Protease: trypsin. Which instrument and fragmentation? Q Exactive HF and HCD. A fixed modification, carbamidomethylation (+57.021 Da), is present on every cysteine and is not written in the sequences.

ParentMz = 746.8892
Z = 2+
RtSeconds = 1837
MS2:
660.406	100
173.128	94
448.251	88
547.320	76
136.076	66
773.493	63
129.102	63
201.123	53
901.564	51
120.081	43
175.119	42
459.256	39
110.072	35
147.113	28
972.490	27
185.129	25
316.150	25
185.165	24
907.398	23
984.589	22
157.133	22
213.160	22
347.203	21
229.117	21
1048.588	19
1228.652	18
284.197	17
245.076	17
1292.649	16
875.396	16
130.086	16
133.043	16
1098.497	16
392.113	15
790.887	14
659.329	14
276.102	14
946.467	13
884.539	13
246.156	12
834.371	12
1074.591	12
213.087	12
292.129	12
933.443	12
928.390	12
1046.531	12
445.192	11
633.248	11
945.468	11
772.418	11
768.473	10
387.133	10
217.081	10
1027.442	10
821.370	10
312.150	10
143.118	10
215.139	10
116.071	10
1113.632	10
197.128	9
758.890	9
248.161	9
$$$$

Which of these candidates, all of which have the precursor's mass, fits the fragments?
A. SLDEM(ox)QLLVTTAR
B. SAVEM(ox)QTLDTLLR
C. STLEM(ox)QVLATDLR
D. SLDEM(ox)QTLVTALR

Choose A, SLDEM(ox)QLLVTTAR.

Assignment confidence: 99%
Annotation: y1 +R at 175.119, y2 +A at 246.156, y3 +T at 347.203, y4 +T at 448.251, y5 +V at 547.320, y6 +L at 660.406, y7 +L at 773.493, y9 +M(ox)Q at 1048.588, y11 +DE at 1292.649, b2 +SL at 201.123, b3 +D at 316.150, b4 +E at 445.192, b8 at 946.467, y9-CH4SO at 984.589, y10-CH4SO at 1113.632, y11-CH4SO at 1228.652, a2 at 173.128, LV-CO internal at 185.165, LV internal at 213.160, DE-CO internal at 217.081, LD internal at 229.117, DE internal at 245.076, M(ox)Q internal at 276.102, DEM(ox) internal at 392.113